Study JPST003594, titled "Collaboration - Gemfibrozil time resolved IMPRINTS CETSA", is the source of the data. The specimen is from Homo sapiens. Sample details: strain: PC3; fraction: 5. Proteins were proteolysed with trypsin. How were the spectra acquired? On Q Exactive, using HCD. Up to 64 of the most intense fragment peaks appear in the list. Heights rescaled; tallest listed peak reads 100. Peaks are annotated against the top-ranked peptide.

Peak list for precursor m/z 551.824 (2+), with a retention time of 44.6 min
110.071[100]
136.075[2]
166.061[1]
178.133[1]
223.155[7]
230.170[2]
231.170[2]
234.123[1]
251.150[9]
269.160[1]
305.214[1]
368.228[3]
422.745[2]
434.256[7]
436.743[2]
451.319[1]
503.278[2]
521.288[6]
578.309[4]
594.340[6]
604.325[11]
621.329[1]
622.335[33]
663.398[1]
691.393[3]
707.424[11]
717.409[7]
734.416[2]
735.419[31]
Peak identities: [(231.170, "y2 +LV"), (368.228, "y3 +H"), (434.256, "b1 +(+304.21)-E"), (521.288, "b2 +S"), (622.335, "b3 +T"), (735.419, "b4 +L"), (436.743, "b5^2 +H"), (503.278, "b2-H2O"), (604.325, "b3-H2O"), (717.409, "b4-H2O"), (594.340, "a3"), (707.424, "a4"), (223.155, "int(LH-CO)"), (251.150, "int(LH)"), (110.071, "imm. H"), (305.214, "tag ion")]
Putative IDs:
  (+304.21)-ESTLHLV [0.95]
Modified residues: a TMTpro tag on the N-terminus
Chemical formula: C43[13C]7H84N10[15N]2O15
Matched intensity: 91%
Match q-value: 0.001
Specificity: one end was not made by the enzyme